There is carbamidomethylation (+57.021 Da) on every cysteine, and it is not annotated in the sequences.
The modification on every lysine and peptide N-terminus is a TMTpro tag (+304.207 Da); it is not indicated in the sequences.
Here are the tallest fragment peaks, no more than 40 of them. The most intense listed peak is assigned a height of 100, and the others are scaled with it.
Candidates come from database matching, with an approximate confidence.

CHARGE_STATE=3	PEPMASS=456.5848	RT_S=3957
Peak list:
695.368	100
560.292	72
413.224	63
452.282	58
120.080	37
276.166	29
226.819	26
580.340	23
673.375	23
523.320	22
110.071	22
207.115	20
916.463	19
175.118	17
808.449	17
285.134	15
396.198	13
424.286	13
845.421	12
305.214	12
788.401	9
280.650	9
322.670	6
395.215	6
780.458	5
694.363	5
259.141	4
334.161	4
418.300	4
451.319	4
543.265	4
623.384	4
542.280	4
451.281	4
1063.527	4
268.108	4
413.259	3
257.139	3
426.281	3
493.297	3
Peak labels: 110.071: imm. H | 120.080: imm. F | 175.118: y1 | 207.115: y3²⁺ | 257.139: internal FH-CO | 259.141: y2-NH3 | 276.166: y2 | 280.650: y4²⁺ | 285.134: internal FH | 305.214: tag ion | 395.215: y3-H2O | 396.198: y3-NH3 | 413.224: y3 | 424.286: a1 | 452.282: b1 | 523.320: b2 | 542.280: y4-H2O | 543.265: y4-NH3 | 560.292: y4 | 580.340: b3 | 673.375: y5 | 695.368: b4 | 780.458: a5 | 788.401: y6 | 808.449: b5 | 845.421: y7 | 916.463: y8
What it could be:
1. FAGDLFHTR	0.99
PTMs: only the fixed ones; Molecular formula: C57[13C]7H95N15[15N]2O16; Monoisotopic mass: 1366.7318 Da; Cleavages seen: 8 of 8; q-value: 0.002; Neutral mass: 1366.733 Da

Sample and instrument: Digested with trypsin. Instrument used: Orbitrap Fusion Lumos.